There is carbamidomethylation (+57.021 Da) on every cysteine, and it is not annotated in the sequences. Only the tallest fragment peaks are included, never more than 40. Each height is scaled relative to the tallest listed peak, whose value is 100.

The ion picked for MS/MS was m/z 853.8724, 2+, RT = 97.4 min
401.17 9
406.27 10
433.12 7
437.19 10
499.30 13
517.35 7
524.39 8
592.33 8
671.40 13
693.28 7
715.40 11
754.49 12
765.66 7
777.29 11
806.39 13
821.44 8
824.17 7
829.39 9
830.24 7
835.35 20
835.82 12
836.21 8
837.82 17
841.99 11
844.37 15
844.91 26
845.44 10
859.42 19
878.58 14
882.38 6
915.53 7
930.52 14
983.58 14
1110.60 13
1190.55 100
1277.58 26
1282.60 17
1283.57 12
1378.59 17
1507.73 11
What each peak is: {"y4+": 524.39, "y5+": 671.40, "y7+": 859.42, "y8+": 930.52, "y10+": 1190.55, "y11+": 1277.58, "y12+": 1378.59, "y13+": 1507.73, "y13++": 754.49, "b5+": 517.35, "b7+": 777.29, "b5-H2O+": 499.30, "prec-H2O++": 844.91}
Likeliest peptide: AQETSPYAGMFDFSR (prob. 0.99)
Chemical formula: C75H107N19O25S
Calculated mass: 1705.7406 Da
Intensity explained: 49%
Backbone bonds with an ion: 8 of 14
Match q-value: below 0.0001
Protein: Uncharacterized protein (AB1Y20_000435, A0AB34K6E7)
Location: 113-127
Order not shown by the fragments: A1-Q2, P6-Y7, G9-M10, D12-R15

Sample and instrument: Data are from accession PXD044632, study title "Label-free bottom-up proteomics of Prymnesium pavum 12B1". The sample was taken from Prymnesium parvum. The peptides result from digestion with trypsin. Recorded with CID fragmentation (instrument: Orbitrap Fusion). Fragment tolerance: 0.5 m/z.